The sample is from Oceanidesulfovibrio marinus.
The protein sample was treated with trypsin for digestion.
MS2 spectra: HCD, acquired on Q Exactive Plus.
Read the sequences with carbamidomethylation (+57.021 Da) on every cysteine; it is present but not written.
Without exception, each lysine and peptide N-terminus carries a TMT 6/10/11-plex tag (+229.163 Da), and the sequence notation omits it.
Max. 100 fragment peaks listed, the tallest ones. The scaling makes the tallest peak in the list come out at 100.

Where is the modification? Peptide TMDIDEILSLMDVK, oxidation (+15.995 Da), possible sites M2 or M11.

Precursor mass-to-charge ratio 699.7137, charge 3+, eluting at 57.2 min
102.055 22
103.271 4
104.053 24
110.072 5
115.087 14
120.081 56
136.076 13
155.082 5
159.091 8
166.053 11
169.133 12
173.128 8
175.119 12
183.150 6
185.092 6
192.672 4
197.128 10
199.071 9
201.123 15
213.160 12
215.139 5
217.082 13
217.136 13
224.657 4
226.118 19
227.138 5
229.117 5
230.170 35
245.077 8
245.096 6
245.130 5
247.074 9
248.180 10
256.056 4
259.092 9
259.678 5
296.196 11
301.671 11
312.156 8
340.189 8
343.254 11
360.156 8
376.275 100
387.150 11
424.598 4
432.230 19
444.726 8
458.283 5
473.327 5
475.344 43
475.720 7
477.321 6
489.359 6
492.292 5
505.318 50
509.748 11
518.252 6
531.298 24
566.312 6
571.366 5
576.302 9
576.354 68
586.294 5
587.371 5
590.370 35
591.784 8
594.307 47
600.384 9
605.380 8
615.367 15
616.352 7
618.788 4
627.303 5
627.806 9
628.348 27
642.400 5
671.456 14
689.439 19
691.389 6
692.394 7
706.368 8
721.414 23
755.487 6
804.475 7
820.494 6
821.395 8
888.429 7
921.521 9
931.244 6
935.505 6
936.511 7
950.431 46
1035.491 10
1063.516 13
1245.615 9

It sits on M2: TM(ox)DIDEILSLMDVK. Fits M2, not M11: y4 at 721.414, b6 at 950.431 and b7 at 1063.516.

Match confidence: 99%
Fragment annotation: 102.055: imm. E, 104.053: imm. M, 230.170: whole tag, 360.156: LMD internal, 376.275: y1, 475.344: y2, 590.370: y3, 706.368: b4, 721.414: y4, 821.395: b5, 921.521: y6, 950.431: b6, 1063.516: b7, 1245.615: b9-H2O